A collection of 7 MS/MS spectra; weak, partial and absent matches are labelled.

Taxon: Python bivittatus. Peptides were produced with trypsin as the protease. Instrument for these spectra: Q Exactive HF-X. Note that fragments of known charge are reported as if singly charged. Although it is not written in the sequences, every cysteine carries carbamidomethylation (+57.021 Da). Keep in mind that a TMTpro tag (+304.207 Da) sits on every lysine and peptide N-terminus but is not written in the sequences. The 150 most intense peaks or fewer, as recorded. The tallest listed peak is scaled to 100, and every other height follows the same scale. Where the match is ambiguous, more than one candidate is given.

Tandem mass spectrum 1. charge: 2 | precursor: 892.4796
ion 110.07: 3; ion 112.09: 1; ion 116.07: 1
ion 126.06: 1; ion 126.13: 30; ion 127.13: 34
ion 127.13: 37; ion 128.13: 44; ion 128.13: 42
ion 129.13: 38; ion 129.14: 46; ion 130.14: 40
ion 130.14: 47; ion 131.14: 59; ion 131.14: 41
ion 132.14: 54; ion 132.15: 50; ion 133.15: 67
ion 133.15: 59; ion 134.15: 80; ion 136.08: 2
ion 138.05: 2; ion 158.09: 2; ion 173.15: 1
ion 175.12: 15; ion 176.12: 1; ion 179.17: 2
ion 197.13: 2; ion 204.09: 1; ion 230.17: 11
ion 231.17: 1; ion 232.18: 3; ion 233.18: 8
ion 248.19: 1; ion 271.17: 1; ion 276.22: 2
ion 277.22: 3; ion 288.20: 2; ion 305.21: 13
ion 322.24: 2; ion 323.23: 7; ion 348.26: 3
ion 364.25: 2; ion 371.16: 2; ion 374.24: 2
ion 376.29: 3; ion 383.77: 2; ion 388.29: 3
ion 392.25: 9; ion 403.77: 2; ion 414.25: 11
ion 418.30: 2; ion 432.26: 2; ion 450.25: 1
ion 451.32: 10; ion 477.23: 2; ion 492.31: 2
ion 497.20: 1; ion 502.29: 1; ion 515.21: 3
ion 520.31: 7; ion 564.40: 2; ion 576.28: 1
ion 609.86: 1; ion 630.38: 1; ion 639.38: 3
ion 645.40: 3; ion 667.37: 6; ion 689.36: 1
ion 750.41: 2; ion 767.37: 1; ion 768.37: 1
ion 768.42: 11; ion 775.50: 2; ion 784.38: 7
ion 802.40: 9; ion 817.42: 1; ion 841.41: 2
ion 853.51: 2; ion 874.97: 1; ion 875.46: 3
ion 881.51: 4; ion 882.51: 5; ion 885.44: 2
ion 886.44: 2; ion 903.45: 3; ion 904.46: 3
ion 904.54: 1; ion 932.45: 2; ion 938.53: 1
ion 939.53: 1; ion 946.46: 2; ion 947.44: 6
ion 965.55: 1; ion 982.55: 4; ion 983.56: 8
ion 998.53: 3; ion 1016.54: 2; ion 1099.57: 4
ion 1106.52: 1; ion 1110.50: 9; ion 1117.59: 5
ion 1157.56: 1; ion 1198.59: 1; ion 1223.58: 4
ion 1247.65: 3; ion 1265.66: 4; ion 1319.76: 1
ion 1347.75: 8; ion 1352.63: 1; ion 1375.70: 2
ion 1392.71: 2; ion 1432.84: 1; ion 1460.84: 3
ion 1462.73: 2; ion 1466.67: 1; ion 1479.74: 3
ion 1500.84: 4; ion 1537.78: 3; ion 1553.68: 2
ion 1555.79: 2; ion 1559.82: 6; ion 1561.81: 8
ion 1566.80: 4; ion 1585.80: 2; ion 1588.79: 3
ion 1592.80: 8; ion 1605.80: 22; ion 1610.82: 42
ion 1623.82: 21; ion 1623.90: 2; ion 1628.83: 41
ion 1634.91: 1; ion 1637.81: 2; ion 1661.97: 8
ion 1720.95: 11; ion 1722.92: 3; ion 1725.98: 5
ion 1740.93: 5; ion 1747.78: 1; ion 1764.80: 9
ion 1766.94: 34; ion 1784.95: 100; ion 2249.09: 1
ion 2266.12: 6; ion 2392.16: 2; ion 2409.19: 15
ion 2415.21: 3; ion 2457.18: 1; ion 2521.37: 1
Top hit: not identified

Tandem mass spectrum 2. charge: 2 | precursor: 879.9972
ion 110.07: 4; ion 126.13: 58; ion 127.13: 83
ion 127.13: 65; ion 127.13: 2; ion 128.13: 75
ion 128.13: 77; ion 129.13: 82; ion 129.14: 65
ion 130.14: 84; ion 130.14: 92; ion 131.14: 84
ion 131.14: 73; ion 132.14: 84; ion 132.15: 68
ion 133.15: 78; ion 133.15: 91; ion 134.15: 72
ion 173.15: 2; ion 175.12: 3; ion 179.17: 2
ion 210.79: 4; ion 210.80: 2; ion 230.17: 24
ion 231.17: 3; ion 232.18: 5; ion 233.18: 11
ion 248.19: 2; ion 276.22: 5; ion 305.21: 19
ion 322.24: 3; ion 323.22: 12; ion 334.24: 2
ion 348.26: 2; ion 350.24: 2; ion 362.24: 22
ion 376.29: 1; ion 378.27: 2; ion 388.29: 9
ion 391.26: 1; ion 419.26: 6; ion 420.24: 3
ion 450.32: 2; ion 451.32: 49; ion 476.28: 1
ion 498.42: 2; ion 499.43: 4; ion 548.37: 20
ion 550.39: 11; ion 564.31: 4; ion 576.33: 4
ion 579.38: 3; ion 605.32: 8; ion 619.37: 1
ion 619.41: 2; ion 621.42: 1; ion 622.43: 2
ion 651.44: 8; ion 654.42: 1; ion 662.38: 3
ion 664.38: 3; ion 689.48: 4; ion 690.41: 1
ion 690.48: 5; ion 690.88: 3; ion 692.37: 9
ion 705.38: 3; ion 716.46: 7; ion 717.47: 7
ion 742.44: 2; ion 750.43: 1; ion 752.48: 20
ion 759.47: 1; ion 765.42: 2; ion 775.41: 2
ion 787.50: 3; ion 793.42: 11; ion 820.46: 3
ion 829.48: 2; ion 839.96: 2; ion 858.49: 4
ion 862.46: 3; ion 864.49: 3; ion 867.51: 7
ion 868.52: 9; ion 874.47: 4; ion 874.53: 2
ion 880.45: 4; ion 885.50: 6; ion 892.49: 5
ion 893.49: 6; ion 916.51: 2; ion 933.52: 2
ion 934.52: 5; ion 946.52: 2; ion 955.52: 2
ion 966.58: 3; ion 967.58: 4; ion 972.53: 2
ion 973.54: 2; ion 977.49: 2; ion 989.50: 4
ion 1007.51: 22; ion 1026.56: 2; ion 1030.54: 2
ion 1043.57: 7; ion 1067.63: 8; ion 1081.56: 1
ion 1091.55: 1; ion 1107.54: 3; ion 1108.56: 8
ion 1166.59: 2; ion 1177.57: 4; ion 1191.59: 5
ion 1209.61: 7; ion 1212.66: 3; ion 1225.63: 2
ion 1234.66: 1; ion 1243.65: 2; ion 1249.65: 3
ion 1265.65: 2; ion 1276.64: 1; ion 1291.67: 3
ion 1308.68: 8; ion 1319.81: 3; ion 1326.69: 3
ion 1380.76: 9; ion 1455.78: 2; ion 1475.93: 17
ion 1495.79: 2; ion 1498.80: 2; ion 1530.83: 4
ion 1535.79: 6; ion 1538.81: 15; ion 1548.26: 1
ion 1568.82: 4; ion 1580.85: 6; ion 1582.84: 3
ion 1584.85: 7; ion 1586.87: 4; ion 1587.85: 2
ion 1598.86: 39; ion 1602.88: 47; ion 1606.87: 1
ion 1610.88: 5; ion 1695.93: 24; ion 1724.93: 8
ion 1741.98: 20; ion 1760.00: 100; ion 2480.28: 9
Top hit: GW[+15.9949]QTVDTTVK (prob. 90%)
Monoisotopic mass: 1757.9809 Da
Peak labels: reporter ion at 130.14, reporter ion at 133.15, reporter ion at 130.14, reporter ion at 131.14, reporter ion at 132.14, reporter ion at 127.13, reporter ion at 129.13, reporter ion at 133.15, reporter ion at 128.13, reporter ion at 128.13, reporter ion at 131.14, reporter ion at 134.15, reporter ion at 132.15, reporter ion at 129.14, reporter ion at 127.13, reporter ion at 126.13, y1 at 451.32, b6 at 1007.51, b1 at 362.24, y4 at 752.48, intact tag at 305.21, y2 at 550.39, b4 at 793.42, b3 at 692.37, y7 at 1067.63, b7 at 1108.56, y3 at 651.44, b9 at 1308.68, y5 at 867.51, b8 at 1209.61, b5 M+1 at 893.49, b8-H2O at 1191.59, b5 at 892.49, b2 at 564.31, b5-H2O at 874.47, b6-H2O at 989.50, a5 at 864.49, a3 at 664.38, y6 at 966.58, reporter ion at 127.13, b4-H2O at 775.41, a4 at 765.42, a1 at 334.24

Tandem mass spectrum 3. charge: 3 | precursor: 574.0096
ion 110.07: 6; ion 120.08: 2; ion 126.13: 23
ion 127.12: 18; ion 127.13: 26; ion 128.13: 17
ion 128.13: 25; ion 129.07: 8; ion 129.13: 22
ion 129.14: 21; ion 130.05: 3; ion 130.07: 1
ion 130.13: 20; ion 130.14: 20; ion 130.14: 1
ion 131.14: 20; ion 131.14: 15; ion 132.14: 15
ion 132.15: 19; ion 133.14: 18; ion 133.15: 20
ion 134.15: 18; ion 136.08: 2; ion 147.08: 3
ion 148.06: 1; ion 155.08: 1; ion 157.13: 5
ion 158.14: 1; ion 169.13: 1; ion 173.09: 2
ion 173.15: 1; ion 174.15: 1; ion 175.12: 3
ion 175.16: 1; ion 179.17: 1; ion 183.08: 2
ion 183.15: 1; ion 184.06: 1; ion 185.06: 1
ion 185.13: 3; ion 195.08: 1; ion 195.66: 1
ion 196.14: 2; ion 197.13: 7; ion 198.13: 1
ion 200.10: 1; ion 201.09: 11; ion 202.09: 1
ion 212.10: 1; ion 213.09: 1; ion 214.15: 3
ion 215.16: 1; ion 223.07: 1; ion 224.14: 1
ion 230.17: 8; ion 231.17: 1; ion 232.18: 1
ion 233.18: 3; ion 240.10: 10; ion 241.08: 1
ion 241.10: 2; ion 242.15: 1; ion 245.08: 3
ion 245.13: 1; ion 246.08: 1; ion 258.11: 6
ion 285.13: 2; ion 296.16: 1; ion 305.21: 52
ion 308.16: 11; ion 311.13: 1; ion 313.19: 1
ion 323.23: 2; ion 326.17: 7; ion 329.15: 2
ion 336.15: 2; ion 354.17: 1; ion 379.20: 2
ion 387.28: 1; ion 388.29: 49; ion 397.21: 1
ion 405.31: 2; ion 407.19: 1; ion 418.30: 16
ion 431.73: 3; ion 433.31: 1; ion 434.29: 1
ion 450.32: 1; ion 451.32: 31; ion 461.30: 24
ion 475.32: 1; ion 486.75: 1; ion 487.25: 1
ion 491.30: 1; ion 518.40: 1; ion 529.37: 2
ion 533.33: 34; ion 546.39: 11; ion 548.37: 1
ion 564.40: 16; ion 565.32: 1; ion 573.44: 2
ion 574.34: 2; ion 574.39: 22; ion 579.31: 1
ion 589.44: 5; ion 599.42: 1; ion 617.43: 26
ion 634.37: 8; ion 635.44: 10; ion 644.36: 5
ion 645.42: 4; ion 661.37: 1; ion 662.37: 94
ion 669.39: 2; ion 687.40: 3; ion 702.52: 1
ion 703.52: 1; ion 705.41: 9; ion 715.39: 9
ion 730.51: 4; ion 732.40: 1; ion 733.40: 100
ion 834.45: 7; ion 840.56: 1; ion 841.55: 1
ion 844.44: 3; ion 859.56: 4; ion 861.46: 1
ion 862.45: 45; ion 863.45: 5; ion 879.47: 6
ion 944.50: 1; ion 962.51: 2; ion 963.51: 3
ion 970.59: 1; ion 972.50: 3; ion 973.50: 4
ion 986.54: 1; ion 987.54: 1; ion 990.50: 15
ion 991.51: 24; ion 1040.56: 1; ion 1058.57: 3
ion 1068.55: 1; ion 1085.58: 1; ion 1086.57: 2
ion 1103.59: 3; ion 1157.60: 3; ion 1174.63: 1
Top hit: unassigned

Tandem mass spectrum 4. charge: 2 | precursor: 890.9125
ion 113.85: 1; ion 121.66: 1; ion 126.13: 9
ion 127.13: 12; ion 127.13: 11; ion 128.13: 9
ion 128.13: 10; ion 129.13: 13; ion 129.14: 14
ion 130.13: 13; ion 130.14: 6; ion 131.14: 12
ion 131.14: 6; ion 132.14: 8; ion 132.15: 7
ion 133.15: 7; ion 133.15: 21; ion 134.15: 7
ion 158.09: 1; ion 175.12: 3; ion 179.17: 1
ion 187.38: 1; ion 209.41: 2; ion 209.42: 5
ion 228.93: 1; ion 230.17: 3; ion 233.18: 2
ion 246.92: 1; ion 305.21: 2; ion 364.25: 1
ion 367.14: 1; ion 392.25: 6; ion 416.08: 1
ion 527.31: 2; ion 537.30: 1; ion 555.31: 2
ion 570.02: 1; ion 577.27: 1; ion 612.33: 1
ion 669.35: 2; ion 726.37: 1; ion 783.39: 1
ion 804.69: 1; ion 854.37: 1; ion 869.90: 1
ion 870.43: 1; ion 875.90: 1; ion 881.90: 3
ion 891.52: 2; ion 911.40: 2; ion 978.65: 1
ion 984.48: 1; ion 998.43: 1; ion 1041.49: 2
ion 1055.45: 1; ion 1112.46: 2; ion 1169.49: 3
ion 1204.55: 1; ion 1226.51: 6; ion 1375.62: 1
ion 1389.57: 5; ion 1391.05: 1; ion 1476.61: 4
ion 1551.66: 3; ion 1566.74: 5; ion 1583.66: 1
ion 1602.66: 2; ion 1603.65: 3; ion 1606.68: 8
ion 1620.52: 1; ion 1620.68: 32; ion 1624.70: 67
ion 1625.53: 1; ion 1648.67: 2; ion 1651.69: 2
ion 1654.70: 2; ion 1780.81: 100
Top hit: SYGGGGSGGGYGGGSGSR (prob. 99%)
Monoisotopic mass: 1779.8097 Da
Peak labels: p at 1780.81, reporter ion at 133.15, reporter ion at 129.14, reporter ion at 130.13, reporter ion at 129.13, reporter ion at 127.13, reporter ion at 131.14, reporter ion at 127.13, reporter ion at 128.13, reporter ion at 126.13, reporter ion at 128.13, reporter ion at 132.14, reporter ion at 132.15, reporter ion at 134.15, reporter ion at 133.15, reporter ion at 130.14, b1 at 392.25, reporter ion at 131.14, y16 at 1226.51, y17 at 1389.57, p-H2O^2 at 881.90, y15 at 1169.49, y1 at 175.12, b10 at 1041.49, b2 at 555.31, b4 at 669.35, a2 at 527.31, intact tag at 305.21, y11 at 911.40, y14 at 1112.46, y12 at 998.43, b5 at 726.37, b6 at 783.39, b3 at 612.33, y13 at 1055.45, y7 at 577.27, b9 at 984.48, y10 at 854.37, b7 at 870.43, b11 at 1204.55, a1 at 364.25, b14 at 1375.62, b2-H2O at 537.30, y1-NH3 at 158.09

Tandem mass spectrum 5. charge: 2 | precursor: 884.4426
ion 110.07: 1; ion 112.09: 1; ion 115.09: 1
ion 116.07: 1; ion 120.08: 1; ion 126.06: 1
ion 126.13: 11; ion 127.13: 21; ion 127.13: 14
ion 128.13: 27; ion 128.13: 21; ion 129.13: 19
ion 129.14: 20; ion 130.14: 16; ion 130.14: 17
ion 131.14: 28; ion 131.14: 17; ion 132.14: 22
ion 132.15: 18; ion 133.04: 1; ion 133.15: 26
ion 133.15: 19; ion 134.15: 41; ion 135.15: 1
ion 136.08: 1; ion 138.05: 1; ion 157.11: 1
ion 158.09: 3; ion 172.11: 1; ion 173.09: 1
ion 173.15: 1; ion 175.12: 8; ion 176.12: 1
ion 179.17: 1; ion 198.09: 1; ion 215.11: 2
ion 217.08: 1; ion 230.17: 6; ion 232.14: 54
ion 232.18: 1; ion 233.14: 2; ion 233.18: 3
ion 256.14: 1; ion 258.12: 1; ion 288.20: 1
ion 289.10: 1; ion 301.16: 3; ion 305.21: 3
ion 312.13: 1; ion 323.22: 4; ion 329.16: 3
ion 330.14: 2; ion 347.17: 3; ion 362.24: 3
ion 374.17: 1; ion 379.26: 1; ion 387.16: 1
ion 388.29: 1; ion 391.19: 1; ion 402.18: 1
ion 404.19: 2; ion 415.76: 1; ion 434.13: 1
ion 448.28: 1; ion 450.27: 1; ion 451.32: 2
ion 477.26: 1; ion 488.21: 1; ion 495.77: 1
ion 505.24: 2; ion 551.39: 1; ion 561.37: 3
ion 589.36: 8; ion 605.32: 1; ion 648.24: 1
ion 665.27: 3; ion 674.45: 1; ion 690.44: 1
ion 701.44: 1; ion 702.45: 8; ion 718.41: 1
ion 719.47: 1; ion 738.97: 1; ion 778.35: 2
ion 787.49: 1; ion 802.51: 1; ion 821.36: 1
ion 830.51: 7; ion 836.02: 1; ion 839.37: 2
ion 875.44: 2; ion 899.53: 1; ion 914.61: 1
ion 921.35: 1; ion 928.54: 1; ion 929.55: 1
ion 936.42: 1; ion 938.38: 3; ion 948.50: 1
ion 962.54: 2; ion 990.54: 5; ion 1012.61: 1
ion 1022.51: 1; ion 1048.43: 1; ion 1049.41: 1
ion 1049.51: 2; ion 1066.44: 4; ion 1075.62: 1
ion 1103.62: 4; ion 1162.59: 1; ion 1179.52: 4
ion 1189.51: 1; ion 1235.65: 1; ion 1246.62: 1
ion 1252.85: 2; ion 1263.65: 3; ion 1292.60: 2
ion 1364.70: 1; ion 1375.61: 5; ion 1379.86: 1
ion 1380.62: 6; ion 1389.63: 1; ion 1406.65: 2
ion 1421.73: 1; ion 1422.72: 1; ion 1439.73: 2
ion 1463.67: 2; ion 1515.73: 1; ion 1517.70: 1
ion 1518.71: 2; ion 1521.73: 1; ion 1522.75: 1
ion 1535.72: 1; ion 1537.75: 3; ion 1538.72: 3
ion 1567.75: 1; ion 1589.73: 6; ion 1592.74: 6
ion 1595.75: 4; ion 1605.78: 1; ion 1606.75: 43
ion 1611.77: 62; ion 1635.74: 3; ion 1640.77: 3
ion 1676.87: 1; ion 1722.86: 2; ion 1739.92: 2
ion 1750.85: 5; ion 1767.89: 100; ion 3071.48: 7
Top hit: GNLLQCICTGN[+0.9840]GR (prob. 99%)
Monoisotopic mass: 1766.8728 Da
Peak labels: p at 1767.89, y2 at 232.14, reporter ion at 134.15, reporter ion at 131.14, reporter ion at 128.13, reporter ion at 133.15, reporter ion at 132.14, reporter ion at 128.13, reporter ion at 127.13, reporter ion at 129.14, reporter ion at 129.13, reporter ion at 133.15, reporter ion at 132.15, reporter ion at 130.14, reporter ion at 131.14, reporter ion at 130.14, reporter ion at 127.13, reporter ion at 126.13, b4 at 702.45, y1 at 175.12, b3 at 589.36, b5 at 830.51, b6 at 990.54, b7 at 1103.62, y10 at 1179.52, y9 at 1066.44, intact tag at 305.21, a3 at 561.37, b1 at 362.24, y8 at 938.38, y1-NH3 at 158.09, y3-H2O at 329.16, y3 at 347.17, y6 at 665.27, b8 at 1263.65, y2-NH3 at 215.11, y11 at 1292.60, y12 at 1406.65, y2 M+1 at 233.14, y7 at 778.35, p-H2O^2 at 875.44, y5 at 505.24, y3-NH3 at 330.14, a6 at 962.54, y4 at 404.19, a4 at 674.45, y9-NH3 at 1049.41, imm. R-NH3 at 112.09, b9 at 1364.70, a5 at 802.51, y6-NH3 at 648.24, y4-NH3 at 387.16, imm. C(cam) at 133.04, a2 at 448.28, y1-H2O at 157.11, y12-NH3 at 1389.63, a7 at 1075.62, y9-H2O at 1048.43, internal-LQC at 402.18, y5-NH3 at 488.21, y8-NH3 at 921.35, internal-CTGN[+0.9840] at 434.13, a8 at 1235.65, b10 at 1421.73, b8-NH3 at 1246.62, reporter ion at 135.15, b10 M+1 at 1422.72, y1 M+1 at 176.12

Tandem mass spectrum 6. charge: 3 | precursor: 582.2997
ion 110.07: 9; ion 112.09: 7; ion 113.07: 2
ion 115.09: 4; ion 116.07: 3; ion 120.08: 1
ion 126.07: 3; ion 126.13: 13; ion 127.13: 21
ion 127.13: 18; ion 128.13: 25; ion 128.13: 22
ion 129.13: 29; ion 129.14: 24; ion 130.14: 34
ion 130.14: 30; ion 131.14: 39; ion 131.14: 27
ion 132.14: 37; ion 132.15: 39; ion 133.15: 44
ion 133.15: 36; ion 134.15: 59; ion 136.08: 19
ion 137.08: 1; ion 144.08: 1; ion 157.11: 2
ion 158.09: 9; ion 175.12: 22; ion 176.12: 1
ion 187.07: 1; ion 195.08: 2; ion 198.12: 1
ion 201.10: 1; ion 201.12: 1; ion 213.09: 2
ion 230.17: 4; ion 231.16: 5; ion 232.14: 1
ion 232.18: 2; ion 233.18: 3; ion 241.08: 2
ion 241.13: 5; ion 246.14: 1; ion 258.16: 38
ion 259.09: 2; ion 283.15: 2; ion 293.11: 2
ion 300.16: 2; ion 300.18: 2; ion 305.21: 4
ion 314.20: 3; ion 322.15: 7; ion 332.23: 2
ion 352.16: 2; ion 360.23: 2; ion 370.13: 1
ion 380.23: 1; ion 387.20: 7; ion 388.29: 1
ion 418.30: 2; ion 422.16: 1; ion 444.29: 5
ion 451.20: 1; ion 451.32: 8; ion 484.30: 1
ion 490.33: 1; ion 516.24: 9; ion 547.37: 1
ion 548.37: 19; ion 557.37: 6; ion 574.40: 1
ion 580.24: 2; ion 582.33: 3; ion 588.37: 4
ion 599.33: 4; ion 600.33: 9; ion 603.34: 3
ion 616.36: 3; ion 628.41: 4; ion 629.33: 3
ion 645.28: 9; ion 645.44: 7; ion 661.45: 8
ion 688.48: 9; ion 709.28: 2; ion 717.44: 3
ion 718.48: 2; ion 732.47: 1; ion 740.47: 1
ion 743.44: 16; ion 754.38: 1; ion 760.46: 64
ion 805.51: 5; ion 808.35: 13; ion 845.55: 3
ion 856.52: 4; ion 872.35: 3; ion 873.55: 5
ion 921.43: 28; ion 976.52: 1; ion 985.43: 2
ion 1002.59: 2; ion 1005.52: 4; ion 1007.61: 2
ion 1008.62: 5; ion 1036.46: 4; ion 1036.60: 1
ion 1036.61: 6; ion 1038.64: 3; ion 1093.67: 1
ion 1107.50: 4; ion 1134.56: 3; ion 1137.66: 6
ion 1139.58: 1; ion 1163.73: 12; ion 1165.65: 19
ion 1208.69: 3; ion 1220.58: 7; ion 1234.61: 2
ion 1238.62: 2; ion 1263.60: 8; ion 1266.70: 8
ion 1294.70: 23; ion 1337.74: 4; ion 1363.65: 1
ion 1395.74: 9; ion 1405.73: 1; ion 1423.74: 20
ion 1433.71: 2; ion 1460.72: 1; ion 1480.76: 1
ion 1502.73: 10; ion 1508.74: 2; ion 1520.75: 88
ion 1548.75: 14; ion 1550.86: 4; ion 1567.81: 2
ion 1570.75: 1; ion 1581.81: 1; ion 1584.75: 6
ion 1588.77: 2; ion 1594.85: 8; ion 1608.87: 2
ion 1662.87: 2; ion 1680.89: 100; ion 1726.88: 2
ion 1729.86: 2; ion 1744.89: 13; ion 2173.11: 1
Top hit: RLADIYEEEM[+15.9949]R (prob. 99%)
Monoisotopic mass: 1743.8786 Da
Peak labels: b4 at 760.46, reporter ion at 134.15, reporter ion at 133.15, reporter ion at 132.15, reporter ion at 131.14, y2-CH4SO at 258.16, reporter ion at 132.14, reporter ion at 133.15, reporter ion at 130.14, reporter ion at 130.14, reporter ion at 129.13, y7-CH4SO at 921.43, reporter ion at 131.14, reporter ion at 128.13, reporter ion at 129.14, b8 at 1294.70, y1 at 175.12, reporter ion at 128.13, reporter ion at 127.13, b9 at 1423.74, imm. Y at 136.08, b7 at 1165.65, reporter ion at 127.13, b4-NH3 at 743.44, y6-CH4SO at 808.35, reporter ion at 126.13, p at 1744.89, y4-CH4SO at 516.24, a9 at 1395.74, y1-NH3 at 158.09, y5-CH4SO at 645.28, a8 at 1266.70, b3 at 645.44, y3-CH4SO at 387.20, y2 at 322.15, imm. R-NH3 at 112.09, y10-CH4SO at 1220.58, b2-NH3 at 557.37, b6 at 1036.61, a7 at 1137.66, a6 at 1008.62, b5 at 873.55, b1^2 at 231.16, b5-NH3 at 856.52, y9-CH4SO at 1107.50, intact tag at 305.21, y8-CH4SO at 1036.46, b3-NH3 at 628.41, a5 at 845.55, y6 at 872.35, y7 at 985.43, y4 at 580.24, y1-H2O at 157.11, y5 at 709.28, internal-LAD at 300.16, y3 at 451.20, y1 M+1 at 176.12, b2 at 574.40, imm. Y M+1 at 137.08, internal-YEE at 422.16, b9-H2O at 1405.73, a4 at 732.47

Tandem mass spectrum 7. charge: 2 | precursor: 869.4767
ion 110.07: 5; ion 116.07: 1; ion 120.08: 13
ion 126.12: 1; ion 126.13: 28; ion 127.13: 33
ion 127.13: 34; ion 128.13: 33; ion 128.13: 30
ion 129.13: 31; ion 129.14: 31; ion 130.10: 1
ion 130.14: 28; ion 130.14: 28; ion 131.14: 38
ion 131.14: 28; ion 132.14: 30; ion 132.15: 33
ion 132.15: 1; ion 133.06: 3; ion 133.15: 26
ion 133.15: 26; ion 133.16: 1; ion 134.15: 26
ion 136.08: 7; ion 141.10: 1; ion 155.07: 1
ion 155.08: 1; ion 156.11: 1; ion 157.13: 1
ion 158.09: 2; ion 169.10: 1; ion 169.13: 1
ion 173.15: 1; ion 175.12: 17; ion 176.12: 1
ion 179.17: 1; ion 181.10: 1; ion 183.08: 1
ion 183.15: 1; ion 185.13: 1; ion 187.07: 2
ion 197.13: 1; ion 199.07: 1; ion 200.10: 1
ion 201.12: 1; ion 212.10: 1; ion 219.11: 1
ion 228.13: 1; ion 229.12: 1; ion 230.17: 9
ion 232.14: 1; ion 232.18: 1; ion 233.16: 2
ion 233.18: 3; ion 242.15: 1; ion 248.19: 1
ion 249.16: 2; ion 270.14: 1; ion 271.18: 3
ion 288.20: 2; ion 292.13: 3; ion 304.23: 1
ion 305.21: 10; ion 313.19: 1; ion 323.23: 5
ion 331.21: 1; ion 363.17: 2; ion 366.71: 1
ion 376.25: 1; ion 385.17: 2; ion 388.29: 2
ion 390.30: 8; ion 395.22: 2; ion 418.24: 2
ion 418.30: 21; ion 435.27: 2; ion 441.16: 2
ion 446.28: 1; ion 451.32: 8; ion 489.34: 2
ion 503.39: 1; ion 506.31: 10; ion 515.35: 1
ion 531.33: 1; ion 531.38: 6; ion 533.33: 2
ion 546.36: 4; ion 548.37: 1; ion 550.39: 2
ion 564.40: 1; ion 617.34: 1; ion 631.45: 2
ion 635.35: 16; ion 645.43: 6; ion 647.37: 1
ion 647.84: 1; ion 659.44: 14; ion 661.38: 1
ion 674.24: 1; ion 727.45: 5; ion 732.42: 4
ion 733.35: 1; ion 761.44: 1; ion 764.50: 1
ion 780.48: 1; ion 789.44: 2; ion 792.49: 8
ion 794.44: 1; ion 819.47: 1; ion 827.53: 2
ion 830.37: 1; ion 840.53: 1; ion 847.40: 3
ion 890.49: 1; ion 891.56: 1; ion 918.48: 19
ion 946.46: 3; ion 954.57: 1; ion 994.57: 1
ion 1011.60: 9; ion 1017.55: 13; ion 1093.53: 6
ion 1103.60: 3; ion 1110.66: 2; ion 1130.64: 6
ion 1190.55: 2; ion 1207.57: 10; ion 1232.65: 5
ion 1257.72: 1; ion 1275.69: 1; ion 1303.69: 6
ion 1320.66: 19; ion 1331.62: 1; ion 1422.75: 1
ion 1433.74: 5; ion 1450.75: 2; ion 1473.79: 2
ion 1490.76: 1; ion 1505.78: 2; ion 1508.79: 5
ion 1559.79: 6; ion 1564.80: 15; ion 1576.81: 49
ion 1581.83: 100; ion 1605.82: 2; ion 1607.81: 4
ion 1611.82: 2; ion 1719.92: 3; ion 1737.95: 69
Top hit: LLNFVD[-18.0106]DEAFIR (prob. 80%); LLNFVDD[-18.0106]EAFIR (prob. 5%)
Peak labels, assuming the first: p at 1737.95, reporter ion at 131.14, reporter ion at 127.13, reporter ion at 132.15, reporter ion at 128.13, reporter ion at 127.13, reporter ion at 129.14, reporter ion at 129.13, reporter ion at 132.14, reporter ion at 128.13, reporter ion at 126.13, reporter ion at 130.14, reporter ion at 131.14, reporter ion at 130.14, reporter ion at 134.15, reporter ion at 133.15, reporter ion at 133.15, b1 at 418.30, y11 at 1320.66, y1 at 175.12, y5 at 635.35, imm. F at 120.08, y10 at 1207.57, y4 at 506.31, intact tag at 305.21, a1 at 390.30, b4 at 792.49, y9 at 1093.53, b2 at 531.38, b9 at 1303.69, b3 at 645.43, b8 at 1232.65, y8 at 946.46, y7 at 847.40, y2-NH3 at 271.18, b7 at 1103.60, y2 at 288.20, y1-NH3 at 158.09, y10-NH3 at 1190.55, b10 at 1450.75, internal-VD[-18.0106]DE at 441.16, y3-NH3 at 418.24, y3 at 435.27, y5-H2O at 617.34, reporter ion at 132.15, y6-NH3 at 733.35, b5 at 891.56, a4 at 764.50, reporter ion at 126.12, a10 at 1422.75, y1 M+1 at 176.12, a2 at 503.39, reporter ion at 133.16, y7-NH3 at 830.37, a9 at 1275.69